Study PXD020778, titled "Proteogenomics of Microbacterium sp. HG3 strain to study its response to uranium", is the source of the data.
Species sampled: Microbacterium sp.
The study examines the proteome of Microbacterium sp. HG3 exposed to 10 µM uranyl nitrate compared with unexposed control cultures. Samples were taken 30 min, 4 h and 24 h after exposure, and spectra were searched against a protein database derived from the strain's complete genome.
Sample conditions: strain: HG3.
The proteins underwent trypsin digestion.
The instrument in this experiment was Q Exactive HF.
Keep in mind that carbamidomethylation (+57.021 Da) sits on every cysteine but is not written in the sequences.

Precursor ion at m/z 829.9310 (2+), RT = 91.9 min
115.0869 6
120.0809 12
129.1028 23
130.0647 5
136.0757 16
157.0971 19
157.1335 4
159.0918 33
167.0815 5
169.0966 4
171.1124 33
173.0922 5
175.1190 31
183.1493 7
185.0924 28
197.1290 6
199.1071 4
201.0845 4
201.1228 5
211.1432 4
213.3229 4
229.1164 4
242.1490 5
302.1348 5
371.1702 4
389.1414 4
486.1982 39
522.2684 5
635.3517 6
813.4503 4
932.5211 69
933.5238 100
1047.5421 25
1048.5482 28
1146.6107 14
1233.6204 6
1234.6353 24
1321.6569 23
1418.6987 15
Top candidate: LGAPSWDPTVIAFER - confident, 99%
Modified residues: none
Chemical formula: C77H115N19O22
Bonds covered: 8 of 14
Neutral mass: 1657.847 Da
Marked peaks:
- y8, 932.5211
- int PSWD, 486.1982
- b2, 171.1124
- imm(W), 159.0918
- y1, 175.1190
- y9 iso1, 1048.5482
- y9, 1047.5421
- imm(F), 120.0809
- y5, 635.3517
- y10, 1233.6204
- b3, 242.1490
- y4, 522.2684
- int PSW, 371.1702